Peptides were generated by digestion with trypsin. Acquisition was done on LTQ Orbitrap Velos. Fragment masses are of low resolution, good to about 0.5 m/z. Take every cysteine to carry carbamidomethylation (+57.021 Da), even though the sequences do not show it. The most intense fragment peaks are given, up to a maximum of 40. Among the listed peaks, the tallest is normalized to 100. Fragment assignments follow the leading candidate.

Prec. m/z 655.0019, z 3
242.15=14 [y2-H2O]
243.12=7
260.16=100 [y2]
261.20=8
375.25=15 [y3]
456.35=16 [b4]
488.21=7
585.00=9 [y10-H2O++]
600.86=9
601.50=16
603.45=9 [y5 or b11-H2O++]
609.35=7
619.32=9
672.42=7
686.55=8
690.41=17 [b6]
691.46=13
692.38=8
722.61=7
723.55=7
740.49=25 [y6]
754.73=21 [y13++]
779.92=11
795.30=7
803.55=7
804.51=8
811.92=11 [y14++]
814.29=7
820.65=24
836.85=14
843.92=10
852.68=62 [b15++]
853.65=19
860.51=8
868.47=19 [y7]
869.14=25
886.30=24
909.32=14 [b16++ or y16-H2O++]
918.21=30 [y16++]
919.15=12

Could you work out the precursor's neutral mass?
The value is 1961.984 Da, the product of (m/z − 1.00728) and 3.

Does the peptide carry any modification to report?
Affirmative: oxidation on M10.

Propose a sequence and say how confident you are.
- KVLDSFSNGM[Oxidation]KHLDDLK (99%)

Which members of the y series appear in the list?
y2, y3, y6, y7, y13, y14 and y16.

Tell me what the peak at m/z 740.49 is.
Peak m/z 740.49 -> y6: the last 6 residues (HLDDLK), charge 1+.

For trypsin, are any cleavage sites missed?
Missed sites: 2, after K1 and K11.